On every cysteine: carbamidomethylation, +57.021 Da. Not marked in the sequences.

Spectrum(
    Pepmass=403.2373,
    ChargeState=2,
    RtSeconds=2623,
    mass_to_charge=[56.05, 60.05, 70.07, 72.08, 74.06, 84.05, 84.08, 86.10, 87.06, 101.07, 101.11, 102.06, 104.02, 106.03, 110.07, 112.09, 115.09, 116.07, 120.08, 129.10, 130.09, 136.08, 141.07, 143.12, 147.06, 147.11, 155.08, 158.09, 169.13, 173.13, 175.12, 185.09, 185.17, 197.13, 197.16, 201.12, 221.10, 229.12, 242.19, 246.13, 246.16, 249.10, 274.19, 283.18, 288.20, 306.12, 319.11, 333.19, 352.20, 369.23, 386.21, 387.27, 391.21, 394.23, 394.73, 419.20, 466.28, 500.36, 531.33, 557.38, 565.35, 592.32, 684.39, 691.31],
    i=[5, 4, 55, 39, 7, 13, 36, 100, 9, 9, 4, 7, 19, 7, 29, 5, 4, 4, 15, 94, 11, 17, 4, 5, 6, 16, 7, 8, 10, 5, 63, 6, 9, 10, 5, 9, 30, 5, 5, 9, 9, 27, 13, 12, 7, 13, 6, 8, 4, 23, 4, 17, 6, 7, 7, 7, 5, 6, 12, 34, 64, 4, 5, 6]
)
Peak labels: 72.08 imm V, 84.05 a1, 86.10 imm L/I, 102.06 imm E, 110.07 imm H, 112.09 imm R-NH3, 158.09 y1-NH3, 175.12 y1, 221.10 a2, 249.10 b2, 274.19 y2, 306.12 b3, 387.27 y3, 391.21 a4, 394.23 parent-H2O++, 394.73 parent-NH3++, 419.20 b4, 500.36 y4, 557.38 y5
Proposed peptide: (pyro)-EHGLLVR (toss-up)
Precursor neutral mass: 804.460 Da

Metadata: The sample derives from Homo sapiens. Sample details: material: anti-Flag immunoprecipitate from whole-cell lysate; extract: Flag affinity pull-down, SDS-PAGE gel bands. Peptides were generated by digestion with trypsin. Fragmentation: HCD; instrument: Q Exactive HF.